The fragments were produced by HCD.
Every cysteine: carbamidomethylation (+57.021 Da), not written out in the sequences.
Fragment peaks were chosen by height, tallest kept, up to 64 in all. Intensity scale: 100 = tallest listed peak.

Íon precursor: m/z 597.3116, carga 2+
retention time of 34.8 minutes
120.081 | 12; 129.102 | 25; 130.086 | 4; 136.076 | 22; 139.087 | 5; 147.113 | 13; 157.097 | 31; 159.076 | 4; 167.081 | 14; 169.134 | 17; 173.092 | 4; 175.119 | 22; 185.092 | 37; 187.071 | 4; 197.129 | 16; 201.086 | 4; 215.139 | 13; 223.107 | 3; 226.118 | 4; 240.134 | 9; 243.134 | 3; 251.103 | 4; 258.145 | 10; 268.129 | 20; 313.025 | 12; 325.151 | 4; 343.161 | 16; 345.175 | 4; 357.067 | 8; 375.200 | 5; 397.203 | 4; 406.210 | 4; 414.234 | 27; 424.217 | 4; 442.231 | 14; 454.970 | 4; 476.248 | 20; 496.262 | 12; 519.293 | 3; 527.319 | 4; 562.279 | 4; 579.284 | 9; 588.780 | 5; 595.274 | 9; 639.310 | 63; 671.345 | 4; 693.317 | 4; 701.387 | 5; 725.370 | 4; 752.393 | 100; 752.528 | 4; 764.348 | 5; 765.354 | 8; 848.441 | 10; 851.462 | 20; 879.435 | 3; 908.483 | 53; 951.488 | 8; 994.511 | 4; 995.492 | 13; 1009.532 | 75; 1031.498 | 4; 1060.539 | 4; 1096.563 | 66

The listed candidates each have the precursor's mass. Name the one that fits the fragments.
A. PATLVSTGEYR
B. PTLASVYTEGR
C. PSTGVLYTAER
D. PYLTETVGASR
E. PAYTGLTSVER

PSTGVLYTAER, option C. Ion types: b and y; matched: 2 for A, 2 for B, 12 for C, 2 for D and 2 for E.

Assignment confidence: 0.99
Fragment assignments:
136.076	Y immonium
157.097	a2
159.076	internal TG
167.081	b2-H2O
173.092	internal TA
175.119	y1
185.092	b2
201.086	internal AE
258.145	a3
268.129	b3-H2O
325.151	b4-H2O
343.161	b4
345.175	internal STGV
375.200	y3
414.234	a5
424.217	b5-H2O
442.231	b5
476.248	y4
496.262	y9-H2O++
639.310	y5
752.393	y6
851.462	y7
908.483	y8
1009.532	y9
1096.563	y10